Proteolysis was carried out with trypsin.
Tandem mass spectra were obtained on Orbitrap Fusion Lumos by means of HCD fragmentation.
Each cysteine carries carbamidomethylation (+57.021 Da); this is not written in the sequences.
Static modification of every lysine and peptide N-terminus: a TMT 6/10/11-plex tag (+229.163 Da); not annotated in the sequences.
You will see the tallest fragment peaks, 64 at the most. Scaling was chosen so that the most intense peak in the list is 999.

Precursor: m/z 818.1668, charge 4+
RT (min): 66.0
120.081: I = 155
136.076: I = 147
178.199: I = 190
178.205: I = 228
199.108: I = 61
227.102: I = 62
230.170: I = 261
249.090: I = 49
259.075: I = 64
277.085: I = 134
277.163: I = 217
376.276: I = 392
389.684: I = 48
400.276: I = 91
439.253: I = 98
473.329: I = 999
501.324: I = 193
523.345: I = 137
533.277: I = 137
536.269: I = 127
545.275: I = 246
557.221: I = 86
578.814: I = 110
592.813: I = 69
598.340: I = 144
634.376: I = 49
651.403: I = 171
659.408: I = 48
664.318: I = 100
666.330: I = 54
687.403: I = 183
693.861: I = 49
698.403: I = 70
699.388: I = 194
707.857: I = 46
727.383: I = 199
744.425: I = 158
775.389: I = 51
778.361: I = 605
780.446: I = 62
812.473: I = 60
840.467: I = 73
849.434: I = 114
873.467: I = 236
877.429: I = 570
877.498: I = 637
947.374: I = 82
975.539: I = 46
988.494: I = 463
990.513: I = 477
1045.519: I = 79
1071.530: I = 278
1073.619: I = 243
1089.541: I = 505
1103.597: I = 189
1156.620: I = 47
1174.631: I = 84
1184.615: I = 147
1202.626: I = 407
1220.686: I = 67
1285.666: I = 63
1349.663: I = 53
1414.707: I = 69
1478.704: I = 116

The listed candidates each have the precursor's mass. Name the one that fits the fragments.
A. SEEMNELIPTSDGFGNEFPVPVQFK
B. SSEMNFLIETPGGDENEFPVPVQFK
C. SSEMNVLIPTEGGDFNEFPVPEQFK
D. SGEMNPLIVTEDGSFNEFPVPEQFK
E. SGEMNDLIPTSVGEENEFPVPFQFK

Best fit: C
A count of matched b and y ions gives 3 for A, 6 for B, 14 for C, 9 for D and 4 for E.

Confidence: 0.99
Peaks accounted for:
| m/z | ion |
|---|---|
| 376.28 | y1 |
| 523.35 | y2 |
| 651.40 | y3 |
| 780.45 | y4 |
| 877.50 | y5 |
| 439.25 | y5^2 |
| 1073.62 | y7 |
| 1220.69 | y8 |
| 533.28 | b3 |
| 664.32 | b4 |
| 778.36 | b5 |
| 877.43 | b6 |
| 990.51 | b7 |
| 1103.60 | b8 |
| 634.38 | y3-NH3 |
| 849.43 | a6 |
| 557.22 | internal PTEGGD |
| 120.08 | immonium F |
| 230.17 | cleaved tag |